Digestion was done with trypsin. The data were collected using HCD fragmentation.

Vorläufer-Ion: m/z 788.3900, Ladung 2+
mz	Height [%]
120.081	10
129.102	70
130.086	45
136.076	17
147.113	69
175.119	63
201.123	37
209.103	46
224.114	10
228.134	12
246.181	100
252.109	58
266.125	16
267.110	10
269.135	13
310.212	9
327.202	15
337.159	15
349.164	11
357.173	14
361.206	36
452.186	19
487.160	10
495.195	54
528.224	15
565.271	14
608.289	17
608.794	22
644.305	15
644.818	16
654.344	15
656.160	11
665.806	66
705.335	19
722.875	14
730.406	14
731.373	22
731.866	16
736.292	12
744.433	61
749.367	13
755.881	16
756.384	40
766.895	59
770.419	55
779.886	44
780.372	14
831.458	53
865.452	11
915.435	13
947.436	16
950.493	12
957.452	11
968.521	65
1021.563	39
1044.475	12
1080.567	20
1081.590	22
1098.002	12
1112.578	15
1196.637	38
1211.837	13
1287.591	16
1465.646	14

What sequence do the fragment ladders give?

The neutral mass of the precursor (m/z 788.3900, 2+) is 1574.765 Da.

From the C-terminus, the y series, with water plus one proton (19.018) as its origin:
y1 147.113: +128.095 = K
y2 246.181: +99.068 = V
y3 361.206: +115.025 = D
y(n) 730.406: +369.200 = a gap of unknown composition
y(n) 831.458: +101.052 = T
y(n) 968.521: +137.063 = H
y(n) 1081.590: +113.069 = L/I
y(n) 1196.637: +115.047 = D
The whole peptide (MH+) lies 379.14 above the last y ion, matching a gap of unknown composition

b ions: N-terminus first, starting mass one proton (1.007):
b2 252.109: +251.102 = a gap that fits H + N (order open)
b4 495.195: +243.086 = a gap that fits D + Q, or E + N, or G + W (order open)
b5 608.289: +113.094 = L/I

Joining the ladders at b 252.109 and y 1196.637: 128.03 = Q

The steps fix <251.102>QDLHT<369.200>DVK, where a mass stands for residues that they leave open. Each L may be isoleucine.

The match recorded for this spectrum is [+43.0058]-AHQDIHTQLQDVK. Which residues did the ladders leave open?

251.102: [+43.0058]-AH, 251.102 by calculation
369.200: QLQ, 369.201 by calculation
Whole peptide: calculated 1574.780 Da, measured 1574.765.

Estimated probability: 90%
Matched peaks:
| m/z | ion |
|---|---|
| 246.18 | y2 |
| 129.10 | y1-18 |
| 147.11 | y1 |
| 665.81 | b11^2 |
| 968.52 | y8 |
| 252.11 | b2 |
| 495.20 | b4 |
| 831.46 | y7 |
| 130.09 | y1-17 |
| 779.89 | p-17^2 |
| 1196.64 | y10 |
| 361.21 | y3 |
| 1081.59 | y9 |
| 731.37 | y12^2 |
| 608.29 | b5 |
| 266.13 | HQ internal |
| 654.34 | y11-17^2 |
| 357.17 | QDI internal |
| 722.88 | y12-17^2 |
| 730.41 | y6 |
| 950.49 | y8-18 |
| 224.11 | a2 |